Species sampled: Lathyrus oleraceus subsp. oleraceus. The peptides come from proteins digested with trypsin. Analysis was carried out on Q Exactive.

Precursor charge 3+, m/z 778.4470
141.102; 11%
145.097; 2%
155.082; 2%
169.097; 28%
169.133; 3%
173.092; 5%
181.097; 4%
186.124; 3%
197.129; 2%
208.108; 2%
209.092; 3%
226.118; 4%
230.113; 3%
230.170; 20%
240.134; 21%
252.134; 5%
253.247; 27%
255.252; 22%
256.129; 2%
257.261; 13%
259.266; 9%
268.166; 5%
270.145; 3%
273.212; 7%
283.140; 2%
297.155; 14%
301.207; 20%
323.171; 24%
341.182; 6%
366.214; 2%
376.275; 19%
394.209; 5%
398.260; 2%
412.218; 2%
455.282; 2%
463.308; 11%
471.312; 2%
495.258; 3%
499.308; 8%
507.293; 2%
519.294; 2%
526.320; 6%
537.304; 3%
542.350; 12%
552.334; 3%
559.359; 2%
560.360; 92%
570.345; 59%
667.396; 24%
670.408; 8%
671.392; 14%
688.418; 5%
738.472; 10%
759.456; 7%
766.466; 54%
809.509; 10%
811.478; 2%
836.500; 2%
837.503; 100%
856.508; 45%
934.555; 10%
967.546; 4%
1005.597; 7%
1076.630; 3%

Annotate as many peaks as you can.
376.28 → y(1)
463.31 → y(2)
560.36 → y(3)
688.42 → y(4)
759.46 → y(5)
856.51 → y(6)
301.21 → b(1)
398.26 → b(2)
499.31 → b(3)
570.35 → b(4)
667.40 → b(5)
766.47 → b(6)
837.50 → b(7)
934.56 → b(8)
1005.60 → b(9)
1076.63 → b(10)
542.35 → y(3)-H2O
670.41 → y(4)-H2O
671.39 → y(4)-NH3
967.55 → y(7)-NH3
552.33 → b(4)-H2O
273.21 → a(1)
471.31 → a(3)
738.47 → a(6)
809.51 → a(7)
141.10 → AP-CO internal
145.10 → TA-CO internal
155.08 → TA-H2O internal
169.10 → AP internal
169.13 → PV-CO internal
173.09 → TA internal
197.13 → PV internal
226.12 → QP internal
230.11 → TQ internal
240.13 → APA internal
252.13 → PTA-H2O internal
268.17 → APV internal
270.15 → PTA internal
297.16 → QPA internal
341.18 → PAAT internal
394.21 → PAQP internal
412.22 → PAATA internal
507.29 → PVAPAA internal
537.30 → PTAPVA internal
230.17 → whole tag

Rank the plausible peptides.
(tmt)-APTAPVAPAATATQPAQPSK(tmt) (confident)

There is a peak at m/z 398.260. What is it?
The signal at m/z 398.260 corresponds to b(2), namely the first 2 residues (AP), charge 1+.